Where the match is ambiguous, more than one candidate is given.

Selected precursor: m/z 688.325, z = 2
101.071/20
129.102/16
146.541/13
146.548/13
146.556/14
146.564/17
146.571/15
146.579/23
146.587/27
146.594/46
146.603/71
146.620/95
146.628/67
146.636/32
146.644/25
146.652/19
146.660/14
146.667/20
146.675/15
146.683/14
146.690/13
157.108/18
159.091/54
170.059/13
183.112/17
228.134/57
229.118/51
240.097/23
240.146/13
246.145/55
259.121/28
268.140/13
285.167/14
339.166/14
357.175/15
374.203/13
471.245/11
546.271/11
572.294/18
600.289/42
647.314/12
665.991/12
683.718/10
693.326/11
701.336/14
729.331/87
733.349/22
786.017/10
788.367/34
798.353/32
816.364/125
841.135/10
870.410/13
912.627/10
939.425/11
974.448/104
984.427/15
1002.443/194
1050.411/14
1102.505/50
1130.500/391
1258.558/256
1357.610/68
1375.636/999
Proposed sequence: RQWEESWQQV [very strong]
Molecular formula: C61H86N18O19
Explained intensity: 75%
Bond coverage: 8 of 9
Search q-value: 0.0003
Source protein: Putative E3 ubiquitin-protein ligase UNKL (UNKL, Q9H9P5)
Location: 582-591
Fragment annotation: 101.071 [immonium Q], 159.091 [immonium W], 228.134 [y2-H2O], 229.118 [y2-NH3], 246.145 [y2], 268.140 [b2-NH3], 285.167 [b2], 357.175 [y3-NH3], 374.203 [y3], 471.245 [b3], 572.294 [a4], 600.289 [b4], 647.314 [y5], 701.336 [a5], 729.331 [b5], 788.367 [a6], 798.353 [b6-H2O], 816.364 [b6], 974.448 [a7], 984.427 [b7-H2O], 1002.443 [b7], 1102.505 [a8], 1130.500 [b8], 1258.558 [b9], 1375.636 [precursor]

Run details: Source organism: Homo sapiens. The sample: run type: fraction series; strain: SK-N-MC expressing HLA-A*02:01; material: cells; health: Ewing sarcoma; treatment: untreated; extract: HLA class I peptides (bb7.2 immunoprecipitation); fraction: 10. No protease was used to prepare these peptides. Source instrument: Orbitrap Fusion.